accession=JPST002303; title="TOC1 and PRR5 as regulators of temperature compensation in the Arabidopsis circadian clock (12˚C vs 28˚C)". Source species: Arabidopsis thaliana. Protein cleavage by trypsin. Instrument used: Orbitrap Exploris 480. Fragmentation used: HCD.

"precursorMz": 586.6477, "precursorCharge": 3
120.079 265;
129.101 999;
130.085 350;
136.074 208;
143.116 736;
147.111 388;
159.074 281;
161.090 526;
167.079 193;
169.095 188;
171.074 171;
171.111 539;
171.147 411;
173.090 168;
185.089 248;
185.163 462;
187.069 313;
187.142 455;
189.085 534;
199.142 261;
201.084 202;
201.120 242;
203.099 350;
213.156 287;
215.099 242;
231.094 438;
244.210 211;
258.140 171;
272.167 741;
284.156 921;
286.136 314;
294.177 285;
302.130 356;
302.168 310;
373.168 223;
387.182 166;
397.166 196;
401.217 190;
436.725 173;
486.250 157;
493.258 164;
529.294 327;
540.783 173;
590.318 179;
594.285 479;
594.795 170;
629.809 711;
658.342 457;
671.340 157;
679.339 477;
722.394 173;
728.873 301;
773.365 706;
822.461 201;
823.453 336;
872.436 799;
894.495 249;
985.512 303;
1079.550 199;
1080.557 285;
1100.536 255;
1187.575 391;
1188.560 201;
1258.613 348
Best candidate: TSLVVASDIVDEKEPR (secure)
Theoretical neutral mass: 1756.9207 Da; Explained intensity: 46%; Backbone bonds with an ion: 13 of 15; Measured neutral mass: 1756.921 Da; Stretches of unproven order: T1-S2, P15-R16
Matched peaks:
  161.090 a2
  171.074 b2-18
  189.085 b2
  258.140 VAS internal
  272.167 y2
  284.156 b3-18
  302.168 b3
  373.168 DEK internal
  387.182 y6(2+)
  401.217 y3
  436.725 y7(2+)
  486.250 y13(3+)
  493.258 y8(2+)
  529.294 y4
  594.285 y10(2+)
  629.809 y11(2+)
  658.342 y5
  679.339 y12(2+)
  728.873 y13(2+)
  773.365 y6
  872.436 y7
  985.512 y8
  1100.536 y9
  1187.575 y10
  1258.613 y11